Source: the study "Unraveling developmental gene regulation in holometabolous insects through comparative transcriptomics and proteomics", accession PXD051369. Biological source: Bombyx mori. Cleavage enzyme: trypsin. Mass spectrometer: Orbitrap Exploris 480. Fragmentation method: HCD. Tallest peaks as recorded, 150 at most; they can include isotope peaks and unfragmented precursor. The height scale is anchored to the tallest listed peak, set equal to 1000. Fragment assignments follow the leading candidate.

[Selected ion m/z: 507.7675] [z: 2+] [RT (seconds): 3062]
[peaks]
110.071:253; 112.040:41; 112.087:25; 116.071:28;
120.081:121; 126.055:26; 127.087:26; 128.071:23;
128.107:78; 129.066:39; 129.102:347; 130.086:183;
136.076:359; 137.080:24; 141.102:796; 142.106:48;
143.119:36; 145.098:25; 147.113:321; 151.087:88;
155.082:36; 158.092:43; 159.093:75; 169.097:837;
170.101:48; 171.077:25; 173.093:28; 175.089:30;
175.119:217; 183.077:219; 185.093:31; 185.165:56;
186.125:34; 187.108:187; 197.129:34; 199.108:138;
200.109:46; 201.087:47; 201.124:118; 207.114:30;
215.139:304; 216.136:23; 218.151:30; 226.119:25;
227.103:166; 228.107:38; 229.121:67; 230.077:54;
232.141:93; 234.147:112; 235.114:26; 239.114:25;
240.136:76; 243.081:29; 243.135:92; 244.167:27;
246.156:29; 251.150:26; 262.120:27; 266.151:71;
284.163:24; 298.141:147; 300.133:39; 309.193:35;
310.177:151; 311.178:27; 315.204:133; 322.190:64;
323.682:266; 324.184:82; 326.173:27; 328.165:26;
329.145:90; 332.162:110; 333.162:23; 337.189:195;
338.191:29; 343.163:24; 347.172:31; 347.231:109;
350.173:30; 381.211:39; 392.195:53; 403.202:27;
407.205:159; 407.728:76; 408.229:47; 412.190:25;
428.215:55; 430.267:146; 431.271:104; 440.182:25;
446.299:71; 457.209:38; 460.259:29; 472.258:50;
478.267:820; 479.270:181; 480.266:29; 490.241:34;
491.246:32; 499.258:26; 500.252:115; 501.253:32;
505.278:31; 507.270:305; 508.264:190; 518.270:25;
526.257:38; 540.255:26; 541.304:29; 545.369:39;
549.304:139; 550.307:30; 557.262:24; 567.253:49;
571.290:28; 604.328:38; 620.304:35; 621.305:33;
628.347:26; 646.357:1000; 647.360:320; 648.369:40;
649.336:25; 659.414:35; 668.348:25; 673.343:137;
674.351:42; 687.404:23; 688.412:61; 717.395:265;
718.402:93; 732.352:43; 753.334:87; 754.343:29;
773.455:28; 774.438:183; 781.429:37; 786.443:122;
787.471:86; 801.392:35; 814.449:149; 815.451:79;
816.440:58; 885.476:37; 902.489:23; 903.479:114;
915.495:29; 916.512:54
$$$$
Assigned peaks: y1 +K = 147.113; y2 +Y = 310.177; y3 +A = 381.211; y4 +P = 478.267; y5 +A = 549.304; y6 +P = 646.357; y6^2 = 323.682; y7 +A = 717.395; y8 +P = 814.449; y8^2 = 407.728; b2 +(+42.01)-SA = 201.087; b3 +P = 298.141; y1-18 = 129.102; y1-17 = 130.086; y4-18 = 460.259; b2-18 = 183.077; a2 = 173.093; precursor-17^2 = 499.258; internal APA = 240.136; internal PAP = 266.151; internal PAY = 332.162; internal APAP = 337.189; internal PAPAY = 500.252; internal PAPAPA = 505.278; Imm-Y = 136.076; Imm-Y isotope = 137.080; y2 isotope = 311.178; y6^2 isotope = 324.184; internal PAY isotope = 333.162; internal APAP isotope = 338.191; y8^2 isotope = 408.229; y4 isotope = 479.270; internal PAPAY isotope = 501.253; y5 isotope = 550.307; y6 isotope = 647.360; y6 2nd isotope = 648.369; y7 isotope = 718.402; y8 isotope = 815.451
Sequences that fit:
- (+42.01)-SAPAPAPAYK, 99%
Precursor mass error: +2.2 ppm
Matched intensity: 42%
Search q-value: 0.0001
From protein: Staphylococcal nuclease domain-containing protein 1 (Tudor-SN, D9N4J4)